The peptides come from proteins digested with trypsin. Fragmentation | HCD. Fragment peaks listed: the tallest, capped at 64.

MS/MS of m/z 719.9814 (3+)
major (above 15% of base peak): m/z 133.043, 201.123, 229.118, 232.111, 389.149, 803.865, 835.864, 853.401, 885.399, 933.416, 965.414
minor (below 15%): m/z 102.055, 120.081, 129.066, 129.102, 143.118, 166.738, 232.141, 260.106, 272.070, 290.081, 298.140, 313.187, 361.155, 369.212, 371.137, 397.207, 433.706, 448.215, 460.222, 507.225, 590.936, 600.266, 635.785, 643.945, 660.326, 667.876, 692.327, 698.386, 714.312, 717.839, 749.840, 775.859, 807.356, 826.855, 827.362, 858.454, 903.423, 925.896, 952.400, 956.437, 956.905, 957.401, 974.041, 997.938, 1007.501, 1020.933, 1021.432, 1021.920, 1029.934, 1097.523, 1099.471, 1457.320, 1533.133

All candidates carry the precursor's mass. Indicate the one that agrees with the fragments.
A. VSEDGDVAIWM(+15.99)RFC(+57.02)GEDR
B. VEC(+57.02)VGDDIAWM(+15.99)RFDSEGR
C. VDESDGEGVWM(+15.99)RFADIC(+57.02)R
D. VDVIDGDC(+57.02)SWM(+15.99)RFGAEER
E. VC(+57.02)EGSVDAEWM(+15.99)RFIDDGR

B

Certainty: 99%
Identified fragments: y14^2 (835.864) | y16^2 (965.414) | y15^2 (885.399) | a2 (201.123) | b3 (389.149) | y14-64^2 (803.865) | b2 (229.118) | imm. C(cam) (133.043) | C(+57.02)V-28 internal (232.111) | y16-64^2 (933.416) | y15-64^2 (853.401) | y11^2 (692.327) | y17^2 (1029.934) | y12^2 (749.840) | y10^2 (635.785) | y13^2 (807.356) | y4 (448.215) | y16-17^2 iso1 (957.401) | y16^3 (643.945) | C(+57.02)V internal (260.106) | y17-18^2 iso1 (1021.432) | EC(+57.02)-18 internal (272.070) | y9^2 (600.266) | y17-64^2 (997.938) | y16-17^2 (956.905) | y17-18^2 (1020.933) | y11-64^2 (660.326) | y14-18^2 iso1 (827.362) | y2 (232.141) | y12-64^2 (717.839) | EC(+57.02) internal (290.081) | imm. F (120.081) | y14-18^2 (826.855) | b3-18 (371.137) | a3 (361.155) | imm. E (102.055) | y7^2 (433.706) | y8^2 (507.225) | precursor-17^3 (714.312)